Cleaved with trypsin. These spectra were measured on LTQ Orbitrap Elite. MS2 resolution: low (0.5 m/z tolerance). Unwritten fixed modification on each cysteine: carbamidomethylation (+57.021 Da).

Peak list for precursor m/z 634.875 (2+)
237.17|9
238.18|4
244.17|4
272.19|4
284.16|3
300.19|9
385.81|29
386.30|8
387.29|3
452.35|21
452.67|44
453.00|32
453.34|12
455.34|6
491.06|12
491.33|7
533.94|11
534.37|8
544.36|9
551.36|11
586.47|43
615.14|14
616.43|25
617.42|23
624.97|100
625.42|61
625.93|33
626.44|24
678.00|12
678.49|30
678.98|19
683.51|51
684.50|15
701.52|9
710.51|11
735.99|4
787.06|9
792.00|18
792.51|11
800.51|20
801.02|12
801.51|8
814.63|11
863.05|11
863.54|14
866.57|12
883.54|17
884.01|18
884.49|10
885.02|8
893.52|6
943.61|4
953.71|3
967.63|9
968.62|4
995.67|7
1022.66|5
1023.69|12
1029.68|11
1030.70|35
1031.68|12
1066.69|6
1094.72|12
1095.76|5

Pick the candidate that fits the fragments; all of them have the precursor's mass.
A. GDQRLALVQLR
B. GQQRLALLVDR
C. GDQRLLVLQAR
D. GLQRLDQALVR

The answer is D. Matches among the b and y ions: 3 for A, 2 for B, 5 for C and 8 for D.

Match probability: 0.99
What each peak is: 586.47 -> y5, 701.52 -> y6, 814.63 -> y7, 455.34 -> b4, 683.51 -> b6, 995.67 -> b9, 1094.72 -> b10, 953.71 -> y8-NH3, 551.36 -> b5-NH3, 1066.69 -> a10, 625.42 -> p-H2O++, 684.50 -> b6 isotope, 1095.76 -> b10 isotope